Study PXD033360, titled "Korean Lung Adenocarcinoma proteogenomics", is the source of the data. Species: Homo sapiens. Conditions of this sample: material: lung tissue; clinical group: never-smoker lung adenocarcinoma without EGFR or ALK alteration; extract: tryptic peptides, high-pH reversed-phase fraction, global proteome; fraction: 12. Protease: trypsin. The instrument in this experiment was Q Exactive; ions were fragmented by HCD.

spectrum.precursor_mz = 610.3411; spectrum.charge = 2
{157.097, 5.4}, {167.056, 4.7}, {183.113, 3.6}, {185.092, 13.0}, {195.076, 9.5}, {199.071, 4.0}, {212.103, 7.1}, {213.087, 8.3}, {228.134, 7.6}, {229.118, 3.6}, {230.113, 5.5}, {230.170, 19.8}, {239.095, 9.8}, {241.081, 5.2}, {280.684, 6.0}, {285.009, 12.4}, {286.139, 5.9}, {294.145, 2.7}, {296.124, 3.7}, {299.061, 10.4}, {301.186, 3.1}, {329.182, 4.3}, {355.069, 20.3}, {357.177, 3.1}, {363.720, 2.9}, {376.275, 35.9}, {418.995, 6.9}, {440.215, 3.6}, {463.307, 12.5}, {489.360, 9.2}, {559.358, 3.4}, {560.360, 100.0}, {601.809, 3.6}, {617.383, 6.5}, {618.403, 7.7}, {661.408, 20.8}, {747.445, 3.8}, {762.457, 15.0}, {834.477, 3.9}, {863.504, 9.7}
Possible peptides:
1. AGVETTTPSK(tmt) (0.99)
PTMs: a TMT 6/10/11-plex tag on K10; Error: +1.5 ppm; Intensity explained: 61%; Bonds covered: 7 of 9; Order not fixed by the main ion series: A1-V3
Fragment annotation: 157.10 is internal-GV, 185.09 is internal-PS, 228.13 is b3, 229.12 is internal-VE, 230.17 is whole tag, 286.14 is internal-GVE, 329.18 is a4, 357.18 is b4, 376.28 is y1, 440.22 is b5-18, 463.31 is y2, 560.36 is y3, 661.41 is y4, 762.46 is y5, 863.50 is y6